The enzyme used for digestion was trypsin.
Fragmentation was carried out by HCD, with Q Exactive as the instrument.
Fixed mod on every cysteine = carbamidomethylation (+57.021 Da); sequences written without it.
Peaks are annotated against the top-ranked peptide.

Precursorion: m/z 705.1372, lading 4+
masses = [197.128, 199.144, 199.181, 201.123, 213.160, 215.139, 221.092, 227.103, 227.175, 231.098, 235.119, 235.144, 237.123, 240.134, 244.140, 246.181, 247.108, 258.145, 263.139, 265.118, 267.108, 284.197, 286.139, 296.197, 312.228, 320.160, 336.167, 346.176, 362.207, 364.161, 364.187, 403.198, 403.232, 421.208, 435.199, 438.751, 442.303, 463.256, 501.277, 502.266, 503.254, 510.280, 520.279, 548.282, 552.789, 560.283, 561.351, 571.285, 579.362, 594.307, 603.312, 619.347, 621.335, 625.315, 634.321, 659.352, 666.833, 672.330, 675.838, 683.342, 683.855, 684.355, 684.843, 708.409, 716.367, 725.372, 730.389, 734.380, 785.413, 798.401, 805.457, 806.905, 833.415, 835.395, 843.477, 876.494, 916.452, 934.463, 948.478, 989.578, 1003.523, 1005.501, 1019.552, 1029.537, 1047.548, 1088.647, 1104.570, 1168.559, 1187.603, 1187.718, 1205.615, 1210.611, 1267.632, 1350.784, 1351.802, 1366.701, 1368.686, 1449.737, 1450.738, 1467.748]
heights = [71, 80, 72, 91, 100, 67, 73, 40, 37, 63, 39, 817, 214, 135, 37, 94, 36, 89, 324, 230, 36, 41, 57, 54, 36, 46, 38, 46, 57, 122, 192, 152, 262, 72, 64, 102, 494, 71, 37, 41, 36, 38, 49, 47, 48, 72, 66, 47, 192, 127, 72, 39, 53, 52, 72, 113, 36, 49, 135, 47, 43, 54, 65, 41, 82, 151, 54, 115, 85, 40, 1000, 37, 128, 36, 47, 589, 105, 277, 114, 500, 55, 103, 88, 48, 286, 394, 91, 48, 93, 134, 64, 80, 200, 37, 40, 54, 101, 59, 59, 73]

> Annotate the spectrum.
y2 (246.18) | y4 (442.30) | y5 (579.36) | y6 (708.41) | y7 (805.46) | y7++ (403.23) | y8 (876.49) | y8++ (438.75) | y9 (989.58) | y10 (1088.65) | y11 (1187.72) | y12 (1350.78) | b2 (263.14) | b3 (364.19) | b5 (621.34) | b7 (833.42) | b8 (934.46) | b9 (1047.55) | b10 (1210.61) | b11 (1267.63) | b11++ (634.32) | b12 (1366.70) | b12++ (683.86) | b13 (1467.75) | b13++ (734.38) | b3-H2O (346.18) | b8-H2O (916.45) | b9-H2O (1029.54) | b11-H2O++ (625.32) | b13-H2O (1449.74) | b13-H2O++ (725.37) | b14-H2O++ (806.91) | a2 (235.14) | a9 (1019.55) | internal-PV (197.13) | internal-VV (199.14) | internal-VT (201.12) | internal-VI (213.16) | internal-TI (215.14) | internal-YG (221.09) | internal-PE (227.10) | internal-HP (235.12) | internal-YT-CO (237.12) | internal-GVT-H2O (240.13) | internal-YT-H2O (247.11) | internal-GVT (258.15) | internal-YT (265.12) | internal-EH (267.11) | internal-VIA (284.20) | internal-PVV (296.20) | internal-VVI (312.23) | internal-YGV (320.16) | internal-YVV (362.21) | internal-PEH (364.16) | internal-YGVT (421.21) | internal-APEH (435.20) | internal-VTYV (463.26) | internal-PEHPV (560.28) | internal-PEHPVV (659.35) | b12++ isotope (684.36) | b13-H2O isotope (1450.74)

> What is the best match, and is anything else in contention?
1) VYTTRPDTIYGVTYVVIAPEHPVVK, very high, 99%

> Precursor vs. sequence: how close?
Theory gives m/z 705.1351; the error is then +3.0 ppm.